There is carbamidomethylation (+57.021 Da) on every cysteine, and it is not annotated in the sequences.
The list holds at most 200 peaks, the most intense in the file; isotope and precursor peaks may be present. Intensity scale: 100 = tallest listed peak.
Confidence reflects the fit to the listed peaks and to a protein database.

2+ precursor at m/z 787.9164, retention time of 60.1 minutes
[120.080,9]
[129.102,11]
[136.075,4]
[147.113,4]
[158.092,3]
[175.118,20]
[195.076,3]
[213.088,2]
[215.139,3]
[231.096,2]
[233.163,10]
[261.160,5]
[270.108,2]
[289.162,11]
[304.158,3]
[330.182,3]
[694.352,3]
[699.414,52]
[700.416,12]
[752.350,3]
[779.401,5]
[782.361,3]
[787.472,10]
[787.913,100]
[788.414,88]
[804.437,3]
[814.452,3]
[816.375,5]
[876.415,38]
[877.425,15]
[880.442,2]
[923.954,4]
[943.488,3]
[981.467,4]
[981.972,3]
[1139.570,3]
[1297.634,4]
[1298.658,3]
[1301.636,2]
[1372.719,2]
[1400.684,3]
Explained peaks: 120.080 is imm(F) | 158.092 is y1-NH3 | 175.118 is y1 | 213.088 is int. DP | 233.163 is a2 | 261.160 is b2 | 330.182 is b3-H2O | 699.414 is y6 | 700.416 is y6 13C | 779.401 is parent-NH3++ | 787.913 is parent++ | 788.414 is parent++ 13C | 814.452 is y7 | 876.415 is b8 | 877.425 is b8 13C | 943.488 is y8 | 1139.570 is y10-NH3 | 1297.634 is y12-NH3 | 1301.636 is b12
Peptide: FLSAGREDPTQVVR, 0.90
Theoretical neutral mass: 1573.8213 Da
Precursor mass error: -1.9 ppm
Share of listed intensity explained: 81%
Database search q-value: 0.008
Neutral mass: 1573.818 Da
Residues whose order the peaks leave open: F1-L2, S3-R6, P9-V12

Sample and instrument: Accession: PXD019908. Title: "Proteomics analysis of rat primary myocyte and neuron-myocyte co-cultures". The sample under study is from Rattus norvegicus. Proteolysis was carried out with trypsin. Note that the instrument was Q Exactive.